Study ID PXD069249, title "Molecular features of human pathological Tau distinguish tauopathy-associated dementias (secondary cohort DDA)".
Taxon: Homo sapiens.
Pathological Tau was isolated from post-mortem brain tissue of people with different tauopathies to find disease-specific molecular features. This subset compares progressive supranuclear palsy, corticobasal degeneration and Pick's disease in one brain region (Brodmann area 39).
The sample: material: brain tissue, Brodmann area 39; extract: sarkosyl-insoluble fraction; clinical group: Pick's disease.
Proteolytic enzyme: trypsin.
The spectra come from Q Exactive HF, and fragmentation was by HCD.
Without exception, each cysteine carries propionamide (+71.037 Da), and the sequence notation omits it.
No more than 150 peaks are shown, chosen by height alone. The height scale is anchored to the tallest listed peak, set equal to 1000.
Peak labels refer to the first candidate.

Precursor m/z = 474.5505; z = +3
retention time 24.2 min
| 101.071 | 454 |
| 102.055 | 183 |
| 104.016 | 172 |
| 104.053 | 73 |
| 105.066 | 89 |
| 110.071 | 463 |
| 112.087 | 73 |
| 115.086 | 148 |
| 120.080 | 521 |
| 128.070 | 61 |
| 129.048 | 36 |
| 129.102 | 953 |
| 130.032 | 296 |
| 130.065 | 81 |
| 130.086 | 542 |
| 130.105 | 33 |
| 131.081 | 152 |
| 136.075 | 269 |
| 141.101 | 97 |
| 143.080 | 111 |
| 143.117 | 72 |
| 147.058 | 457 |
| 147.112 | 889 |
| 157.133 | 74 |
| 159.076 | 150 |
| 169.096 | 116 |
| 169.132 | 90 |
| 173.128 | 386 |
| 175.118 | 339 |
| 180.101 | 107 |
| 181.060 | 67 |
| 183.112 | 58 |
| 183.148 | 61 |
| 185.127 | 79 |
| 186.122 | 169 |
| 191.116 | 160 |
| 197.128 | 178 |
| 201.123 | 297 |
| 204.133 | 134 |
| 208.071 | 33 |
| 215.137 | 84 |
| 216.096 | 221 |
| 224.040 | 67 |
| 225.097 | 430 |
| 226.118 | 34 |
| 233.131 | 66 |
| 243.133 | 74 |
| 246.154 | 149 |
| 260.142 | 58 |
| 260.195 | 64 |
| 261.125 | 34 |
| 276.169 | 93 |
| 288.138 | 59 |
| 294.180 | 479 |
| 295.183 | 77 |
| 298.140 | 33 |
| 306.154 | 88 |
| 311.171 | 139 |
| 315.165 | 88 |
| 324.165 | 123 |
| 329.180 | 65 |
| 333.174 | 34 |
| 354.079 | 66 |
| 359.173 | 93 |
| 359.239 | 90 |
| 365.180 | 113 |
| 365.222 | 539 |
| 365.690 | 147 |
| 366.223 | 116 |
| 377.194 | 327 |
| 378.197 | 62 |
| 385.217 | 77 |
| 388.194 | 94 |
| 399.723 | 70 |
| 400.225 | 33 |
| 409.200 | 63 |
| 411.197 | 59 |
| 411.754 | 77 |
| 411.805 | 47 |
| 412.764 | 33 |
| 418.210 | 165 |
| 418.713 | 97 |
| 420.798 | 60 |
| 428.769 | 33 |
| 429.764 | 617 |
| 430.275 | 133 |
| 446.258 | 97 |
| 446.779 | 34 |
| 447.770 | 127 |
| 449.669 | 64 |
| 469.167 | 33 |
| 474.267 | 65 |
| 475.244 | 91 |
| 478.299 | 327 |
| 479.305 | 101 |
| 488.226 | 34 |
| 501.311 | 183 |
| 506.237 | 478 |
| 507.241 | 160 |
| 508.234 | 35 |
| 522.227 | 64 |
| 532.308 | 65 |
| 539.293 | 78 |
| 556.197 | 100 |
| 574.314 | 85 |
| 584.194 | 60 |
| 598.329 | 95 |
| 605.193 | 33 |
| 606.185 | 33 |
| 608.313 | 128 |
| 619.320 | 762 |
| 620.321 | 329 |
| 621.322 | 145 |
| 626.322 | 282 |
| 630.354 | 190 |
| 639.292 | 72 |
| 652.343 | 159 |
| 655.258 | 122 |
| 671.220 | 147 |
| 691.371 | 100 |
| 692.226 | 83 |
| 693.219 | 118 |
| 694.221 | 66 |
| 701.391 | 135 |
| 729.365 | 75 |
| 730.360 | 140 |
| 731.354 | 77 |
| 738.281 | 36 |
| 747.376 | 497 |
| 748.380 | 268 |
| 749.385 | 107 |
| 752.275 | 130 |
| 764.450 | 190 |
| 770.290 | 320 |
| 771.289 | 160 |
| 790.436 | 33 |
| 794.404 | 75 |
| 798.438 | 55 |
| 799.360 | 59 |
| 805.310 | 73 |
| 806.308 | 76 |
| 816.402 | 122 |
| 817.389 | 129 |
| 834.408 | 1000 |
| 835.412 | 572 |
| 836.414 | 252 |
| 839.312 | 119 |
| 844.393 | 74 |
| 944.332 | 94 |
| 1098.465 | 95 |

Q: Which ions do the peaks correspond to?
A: y1+ +K 147.112, y2+ +F 294.180, y3+ +A 365.222, y3++ 183.112, y4+ +L 478.299, y5+ +C 652.343, y9+ 1098.465, b3+ +VSH 324.165, b4+ +S 411.197, b6+ +ED 655.258, b7+ +D 770.290, b8+ +C 944.332, y1-H2O+ 129.102, y1-NH3+ 130.086, y2-H2O+ 276.169, b2-H2O+ 169.096, b3-H2O+ 306.154, b5-H2O+ 522.227, b7-H2O+ 752.275, internal-CLA 359.173, internal-HSED 469.167, imm E 102.055, imm H 110.071, imm F 120.080, y2+ isotope 295.183, y3+ isotope 366.223, y4+ isotope 479.305, b7+ isotope 771.289

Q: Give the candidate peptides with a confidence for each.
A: VSHSEDDCLAFK
Confidence in the match: 99%
Alternative assignments: none
Likely co-fragmented peptide: ISQLEMAR [z=2] - y1+ 175.118, b2+ 201.123, y2+ 246.154, b3+ 329.180, y3+ 377.194, y4+ 506.237, y5+ 619.320, y6+ 747.376, y7+ 834.408